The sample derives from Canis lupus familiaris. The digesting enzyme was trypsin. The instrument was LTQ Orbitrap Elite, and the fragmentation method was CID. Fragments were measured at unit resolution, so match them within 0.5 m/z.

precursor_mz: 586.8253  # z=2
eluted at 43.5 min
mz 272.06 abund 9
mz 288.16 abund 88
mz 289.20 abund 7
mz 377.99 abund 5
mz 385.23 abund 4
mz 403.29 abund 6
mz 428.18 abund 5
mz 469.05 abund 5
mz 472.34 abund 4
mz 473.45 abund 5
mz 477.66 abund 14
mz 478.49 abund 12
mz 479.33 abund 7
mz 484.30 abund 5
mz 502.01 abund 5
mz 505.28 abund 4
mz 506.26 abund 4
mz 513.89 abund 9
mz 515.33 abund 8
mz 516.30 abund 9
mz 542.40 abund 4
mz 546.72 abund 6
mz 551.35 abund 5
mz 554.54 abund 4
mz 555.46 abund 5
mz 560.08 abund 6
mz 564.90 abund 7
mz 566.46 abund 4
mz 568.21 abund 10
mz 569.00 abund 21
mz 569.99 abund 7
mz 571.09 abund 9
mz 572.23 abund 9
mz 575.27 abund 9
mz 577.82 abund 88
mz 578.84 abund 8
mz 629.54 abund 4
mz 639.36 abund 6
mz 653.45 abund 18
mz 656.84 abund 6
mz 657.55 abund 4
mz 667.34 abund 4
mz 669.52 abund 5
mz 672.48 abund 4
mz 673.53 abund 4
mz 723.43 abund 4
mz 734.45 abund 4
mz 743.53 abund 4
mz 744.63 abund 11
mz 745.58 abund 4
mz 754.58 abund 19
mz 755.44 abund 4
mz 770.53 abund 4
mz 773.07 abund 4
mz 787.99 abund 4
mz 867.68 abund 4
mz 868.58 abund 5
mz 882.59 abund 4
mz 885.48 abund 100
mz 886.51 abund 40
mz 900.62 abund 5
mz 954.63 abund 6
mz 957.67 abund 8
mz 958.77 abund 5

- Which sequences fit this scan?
  FASLTHLDIR
Est. probability: 0.99

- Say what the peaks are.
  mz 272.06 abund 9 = ?
mz 288.16 abund 88 = y2 or b3-H2O
mz 289.20 abund 7 = ?
mz 377.99 abund 5 = ?
mz 385.23 abund 4 = y3-H2O
mz 403.29 abund 6 = y3
mz 428.18 abund 5 = ?
mz 469.05 abund 5 = ?
mz 472.34 abund 4 = ?
mz 473.45 abund 5 = ?
mz 477.66 abund 14 = y8²⁺
mz 478.49 abund 12 = ?
mz 479.33 abund 7 = ?
mz 484.30 abund 5 = ?
mz 502.01 abund 5 = ?
mz 505.28 abund 4 = ?
mz 506.26 abund 4 = ?
mz 513.89 abund 9 = ?
mz 515.33 abund 8 = ?
mz 516.30 abund 9 = y4
mz 542.40 abund 4 = ?
mz 546.72 abund 6 = ?
mz 551.35 abund 5 = ?
mz 554.54 abund 4 = ?
mz 555.46 abund 5 = ?
mz 560.08 abund 6 = ?
mz 564.90 abund 7 = ?
mz 566.46 abund 4 = ?
mz 568.21 abund 10 = ?
mz 569.00 abund 21 = ?
mz 569.99 abund 7 = ?
mz 571.09 abund 9 = ?
mz 572.23 abund 9 = ?
mz 575.27 abund 9 = ?
mz 577.82 abund 88 = parent-H2O²⁺
mz 578.84 abund 8 = ?
mz 629.54 abund 4 = ?
mz 639.36 abund 6 = b6-H2O
mz 653.45 abund 18 = y5
mz 656.84 abund 6 = ?
mz 657.55 abund 4 = ?
mz 667.34 abund 4 = ?
mz 669.52 abund 5 = ?
mz 672.48 abund 4 = ?
mz 673.53 abund 4 = ?
mz 723.43 abund 4 = ?
mz 734.45 abund 4 = ?
mz 743.53 abund 4 = ?
mz 744.63 abund 11 = ?
mz 745.58 abund 4 = ?
mz 754.58 abund 19 = y6
mz 755.44 abund 4 = y6+i
mz 770.53 abund 4 = b7
mz 773.07 abund 4 = ?
mz 787.99 abund 4 = ?
mz 867.68 abund 4 = ?
mz 868.58 abund 5 = ?
mz 882.59 abund 4 = ?
mz 885.48 abund 100 = b8
mz 886.51 abund 40 = b8+i
mz 900.62 abund 5 = ?
mz 954.63 abund 6 = y8
mz 957.67 abund 8 = ?
mz 958.77 abund 5 = ?

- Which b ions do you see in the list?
  b7 and b8.